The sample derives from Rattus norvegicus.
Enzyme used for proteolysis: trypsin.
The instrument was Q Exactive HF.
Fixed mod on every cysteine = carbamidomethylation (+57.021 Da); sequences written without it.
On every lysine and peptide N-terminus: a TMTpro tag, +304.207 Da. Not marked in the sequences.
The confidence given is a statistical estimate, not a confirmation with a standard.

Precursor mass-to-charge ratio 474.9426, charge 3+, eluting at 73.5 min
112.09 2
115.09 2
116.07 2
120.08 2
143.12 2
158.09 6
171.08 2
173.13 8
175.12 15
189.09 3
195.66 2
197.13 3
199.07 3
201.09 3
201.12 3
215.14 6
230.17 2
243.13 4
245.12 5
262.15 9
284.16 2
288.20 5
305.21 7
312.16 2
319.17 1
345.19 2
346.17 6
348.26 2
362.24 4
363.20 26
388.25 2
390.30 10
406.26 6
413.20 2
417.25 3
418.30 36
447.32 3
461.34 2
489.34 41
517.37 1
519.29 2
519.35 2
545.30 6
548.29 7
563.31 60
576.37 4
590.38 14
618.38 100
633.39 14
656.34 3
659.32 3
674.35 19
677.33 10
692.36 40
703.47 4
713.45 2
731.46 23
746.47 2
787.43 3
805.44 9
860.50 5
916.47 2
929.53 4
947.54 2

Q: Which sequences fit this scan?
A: IAELESLTSR
Assignment confidence: confident, 99%

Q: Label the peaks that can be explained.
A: imm. R-17 (112.09), y1-17 (158.09), TS-18 internal (171.08), SL-28 internal (173.13), y1 (175.12), TS internal (189.09), LT-18 internal (197.13), AE internal (201.09), SL internal (201.12), LT internal (215.14), EL internal (243.13), y2-17 (245.12), y2 (262.15), intact tag (305.21), y3-18 (345.19), y3-17 (346.17), y3 (363.20), a1 (390.30), b1 (418.30), a2 (461.34), b2 (489.34), y5-18 (545.30), y5 (563.31), a3 (590.38), b3 (618.38), y6-18 (674.35), y6 (692.36), a4 (703.47), b4-18 (713.45), b4 (731.46), y7-18 (787.43), y7 (805.44), b5 (860.50), y8-18 (916.47), b6-18 (929.53), b6 (947.54)

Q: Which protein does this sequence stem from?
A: ELKS/Rab6-interacting/CAST family member 1 (Erc1, Q811U3), residues 751 to 760.

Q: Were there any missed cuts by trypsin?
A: No missed sites.

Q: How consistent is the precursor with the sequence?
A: The theoretical m/z is 474.9423, which gives an error of +0.6 ppm.

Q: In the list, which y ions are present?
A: y1, y2, y3, y5, y6 and y7.